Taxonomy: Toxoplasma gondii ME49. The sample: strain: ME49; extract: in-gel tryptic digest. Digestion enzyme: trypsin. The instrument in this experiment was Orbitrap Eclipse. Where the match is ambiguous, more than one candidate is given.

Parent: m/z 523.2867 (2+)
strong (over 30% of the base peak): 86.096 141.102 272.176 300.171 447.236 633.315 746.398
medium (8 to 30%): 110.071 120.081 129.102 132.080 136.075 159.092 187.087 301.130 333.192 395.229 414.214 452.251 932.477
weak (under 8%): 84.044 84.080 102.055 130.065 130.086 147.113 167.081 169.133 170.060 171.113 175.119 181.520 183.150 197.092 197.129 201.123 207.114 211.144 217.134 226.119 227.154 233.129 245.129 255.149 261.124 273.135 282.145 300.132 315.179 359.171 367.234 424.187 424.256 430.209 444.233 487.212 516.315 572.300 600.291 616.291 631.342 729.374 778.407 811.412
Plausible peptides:
* LWIWNWK 99%
PTMs: none | Molecular formula: C55H72N12O9 | Theoretical neutral mass: 1044.5545 Da | Precursor mass error: +4.1 ppm | Observed mass: 1044.559 Da
Annotation: K-NH3 immonium (84.08), L/I immonium (86.10), y1-H2O (129.10), y1-NH3 (130.09), y1 (147.11), W immonium (159.09), a2 (272.18), internal WN-CO (273.14), b2 (300.17), internal WN (301.13), y2 (333.19), internal IWN (414.21), y3-NH3 (430.21), y3 (447.24), internal WNW (487.21), internal WIWN (600.29), y4-NH3 (616.29), y4 (633.32), y5-NH3 (729.37), y5 (746.40), y6 (932.48)